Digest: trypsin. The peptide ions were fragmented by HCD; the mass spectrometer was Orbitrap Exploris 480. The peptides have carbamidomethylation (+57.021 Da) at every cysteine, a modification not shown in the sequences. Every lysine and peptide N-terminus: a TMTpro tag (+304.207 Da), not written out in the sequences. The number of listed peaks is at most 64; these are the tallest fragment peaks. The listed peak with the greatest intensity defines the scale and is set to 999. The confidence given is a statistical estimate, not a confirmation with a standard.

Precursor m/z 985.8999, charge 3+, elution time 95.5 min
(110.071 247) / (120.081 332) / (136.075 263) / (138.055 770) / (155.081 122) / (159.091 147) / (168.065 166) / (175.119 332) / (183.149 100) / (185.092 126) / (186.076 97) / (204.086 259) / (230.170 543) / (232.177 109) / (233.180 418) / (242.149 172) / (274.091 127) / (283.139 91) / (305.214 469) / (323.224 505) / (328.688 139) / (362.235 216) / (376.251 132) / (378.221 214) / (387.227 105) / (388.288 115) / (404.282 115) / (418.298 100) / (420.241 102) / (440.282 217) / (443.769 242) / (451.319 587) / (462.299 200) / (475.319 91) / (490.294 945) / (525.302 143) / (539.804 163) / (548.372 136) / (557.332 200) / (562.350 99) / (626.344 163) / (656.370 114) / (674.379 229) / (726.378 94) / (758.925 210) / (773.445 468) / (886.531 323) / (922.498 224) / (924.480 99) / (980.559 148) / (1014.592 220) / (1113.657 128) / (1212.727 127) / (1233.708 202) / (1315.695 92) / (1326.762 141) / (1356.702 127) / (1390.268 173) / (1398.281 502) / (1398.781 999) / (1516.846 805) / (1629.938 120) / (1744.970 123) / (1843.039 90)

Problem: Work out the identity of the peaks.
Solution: intact tag 305.21 | b1 362.24 | a2 462.30 | b2 490.29 | PSVLQ internal 525.30 | y6^2+ 539.80 | b4-18 656.37 | b4 674.38 | y3 726.38 | y10^2+ 758.93 | b5 773.45 | b6 886.53 | y5 922.50 | b7 1014.59 | b8 1113.66 | b9 1212.73 | y19^2+ 1233.71 | b10 1326.76 | y10 1516.85 | y11 1629.94 | y13 1843.04

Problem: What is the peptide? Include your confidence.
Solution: {"GQPSVLQVVNLPIVERPVCKD": "99%"}

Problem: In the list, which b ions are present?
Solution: b1, b2, b4, b5, b6, b7, b8, b9 and b10.